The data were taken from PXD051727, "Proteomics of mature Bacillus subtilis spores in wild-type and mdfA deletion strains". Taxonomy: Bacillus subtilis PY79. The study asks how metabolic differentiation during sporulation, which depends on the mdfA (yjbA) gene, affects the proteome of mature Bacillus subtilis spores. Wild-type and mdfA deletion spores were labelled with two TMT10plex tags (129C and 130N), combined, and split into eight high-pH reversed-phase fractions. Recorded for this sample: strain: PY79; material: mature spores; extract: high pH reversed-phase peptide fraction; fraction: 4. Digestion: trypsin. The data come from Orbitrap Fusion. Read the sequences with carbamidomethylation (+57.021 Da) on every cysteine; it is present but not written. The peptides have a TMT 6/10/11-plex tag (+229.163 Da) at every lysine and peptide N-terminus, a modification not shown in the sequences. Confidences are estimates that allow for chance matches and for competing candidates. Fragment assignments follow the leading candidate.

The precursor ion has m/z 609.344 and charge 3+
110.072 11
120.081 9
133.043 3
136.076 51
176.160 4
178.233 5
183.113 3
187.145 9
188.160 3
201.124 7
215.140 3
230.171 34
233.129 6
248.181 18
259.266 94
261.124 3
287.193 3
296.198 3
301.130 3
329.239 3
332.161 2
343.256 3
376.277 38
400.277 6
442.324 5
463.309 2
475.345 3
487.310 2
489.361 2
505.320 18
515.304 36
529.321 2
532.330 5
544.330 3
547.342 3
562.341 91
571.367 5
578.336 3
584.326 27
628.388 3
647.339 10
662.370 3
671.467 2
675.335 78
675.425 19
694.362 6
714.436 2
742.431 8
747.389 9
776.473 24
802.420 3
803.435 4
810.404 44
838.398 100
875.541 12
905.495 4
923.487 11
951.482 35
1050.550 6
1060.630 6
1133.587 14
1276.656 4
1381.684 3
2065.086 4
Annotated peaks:
- y1+ +K, 376.277
- y2+ +E, 505.320
- y3+ +G, 562.341
- y4+ +L, 675.425
- y5+ +T, 776.473
- y6+ +V, 875.541
- b1+ +G, 287.193
- b2+ +I, 400.277
- b3+ +D, 515.304
- b4+ +C, 675.335
- b5+ +Y, 838.398
- b6+ +I, 951.482
- b7+ +V, 1050.550
- y3-H2O+, 544.330
- b8-H2O+, 1133.587
- a3+, 487.310
- a4+, 647.339
- a5+, 810.404
- a6+, 923.487
- VT-H2O internal, 183.113
- TL-CO internal, 187.145
- VT internal, 201.124
- TL internal, 215.140
- imm C(cam), 133.043
- imm Y, 136.076
- whole tag, 230.171
First choice: GIDCYIVTLGEK [secure]
Chemical formula: C76[13C]8H138N16[15N]2O24S | Calculated mass: 1825.0061 Da | Cleavages seen: 11 of 11 | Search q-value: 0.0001 | From protein: Histidine--tRNA ligase (hisS, O32039) | Residues: 329-340 | Organism: Bacillus subtilis | Neutral mass: 1825.010 Da | Order taken from the database: none